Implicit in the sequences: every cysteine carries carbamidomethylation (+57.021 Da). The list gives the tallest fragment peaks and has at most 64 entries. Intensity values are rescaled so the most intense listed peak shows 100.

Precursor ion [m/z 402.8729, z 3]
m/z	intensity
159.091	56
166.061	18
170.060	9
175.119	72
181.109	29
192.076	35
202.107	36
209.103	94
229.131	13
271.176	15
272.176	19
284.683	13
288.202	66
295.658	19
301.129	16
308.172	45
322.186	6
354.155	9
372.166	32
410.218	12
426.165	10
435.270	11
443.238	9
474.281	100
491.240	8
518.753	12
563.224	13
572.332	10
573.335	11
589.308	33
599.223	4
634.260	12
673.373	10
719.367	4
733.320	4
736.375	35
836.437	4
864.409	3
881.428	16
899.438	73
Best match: VAHYFDWIR
Confidence in the match: 0.99
Other candidates: nothing close
PTMs: none
Formula: C59H79N15O13
Theoretical neutral mass: 1205.5982 Da
Precursor mass error: -1.1 ppm
Intensity explained: 73%
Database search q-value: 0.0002
Source protein: LOW QUALITY PROTEIN: complement factor I (cfi, A0ABM3EF61)
Residues: 666-674
Species: Salmo salar
Cleavage: one end was not made by the enzyme
Peaks accounted for: 175.119 = y1, 288.202 = y2, 474.281 = y3, 589.308 = y4, 736.375 = y5, 899.438 = y6, 518.753 = y7^2, 308.172 = b3, 271.176 = y2-NH3, 229.131 = y3-NH3^2, 881.428 = y6-H2O, 181.109 = int(AH-CO), 209.103 = int(AH), 301.129 = int(HY), 372.166 = int(AHY), 426.165 = int(YFD), 563.224 = int(HYFD), 159.091 = immonium W

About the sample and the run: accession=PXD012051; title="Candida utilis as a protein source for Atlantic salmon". Organism: Salmo salar. Sample conditions: material: blood plasma. The proteins had been digested by trypsin. Measurements were performed with Q Exactive as the instrument.